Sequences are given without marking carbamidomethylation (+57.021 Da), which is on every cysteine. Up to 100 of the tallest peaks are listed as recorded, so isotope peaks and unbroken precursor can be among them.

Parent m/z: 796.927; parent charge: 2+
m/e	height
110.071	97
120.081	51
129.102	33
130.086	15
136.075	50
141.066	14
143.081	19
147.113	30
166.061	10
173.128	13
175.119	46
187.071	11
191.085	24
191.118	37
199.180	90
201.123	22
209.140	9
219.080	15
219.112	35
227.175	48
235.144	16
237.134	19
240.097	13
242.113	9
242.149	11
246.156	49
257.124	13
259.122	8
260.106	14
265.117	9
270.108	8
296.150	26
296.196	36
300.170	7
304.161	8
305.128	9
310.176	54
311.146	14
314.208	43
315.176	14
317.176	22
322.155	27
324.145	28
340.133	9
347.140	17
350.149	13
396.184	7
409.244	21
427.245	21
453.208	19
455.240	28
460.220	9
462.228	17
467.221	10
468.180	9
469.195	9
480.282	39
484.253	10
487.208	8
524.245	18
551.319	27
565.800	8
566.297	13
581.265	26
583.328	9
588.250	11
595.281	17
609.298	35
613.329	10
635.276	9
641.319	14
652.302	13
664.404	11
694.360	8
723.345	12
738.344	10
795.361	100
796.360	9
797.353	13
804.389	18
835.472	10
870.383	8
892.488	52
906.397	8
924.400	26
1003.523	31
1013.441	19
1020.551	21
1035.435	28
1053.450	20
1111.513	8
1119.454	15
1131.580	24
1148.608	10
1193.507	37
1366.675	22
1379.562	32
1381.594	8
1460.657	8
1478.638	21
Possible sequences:
1. IISMQQGGNLAAVYK (99%)
Modifications: none
Monoisotopic mass: 1591.8392 Da
Explained intensity: 33%
Bond coverage: 12 of 14
Observed mass: 1591.839 Da
Residues the ladder does not order: G8-N9
Fragment assignments:
y1 +K 147.113
y2 +Y 310.176
y3 +V 409.244
y4 +A 480.282
y5 +A 551.319
y6 +L 664.404
y8 +GN 835.472
y9 +G 892.488
y10 +Q 1020.551
y11 +Q 1148.608
y13 +SM 1366.675
b2 +II 227.175
b3 +S 314.208
y1-H2O 129.102
y1-NH3 130.086
y10-NH3 1003.523
y11-NH3 1131.580
y11-NH3++ 566.297
b3-H2O 296.196
a2 199.180
internal AAV 242.149
internal SMQ 347.140
internal ISMQ 460.220
imm. Y 136.075

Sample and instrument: Species of origin: Schistosoma mansoni. The peptides result from digestion with trypsin.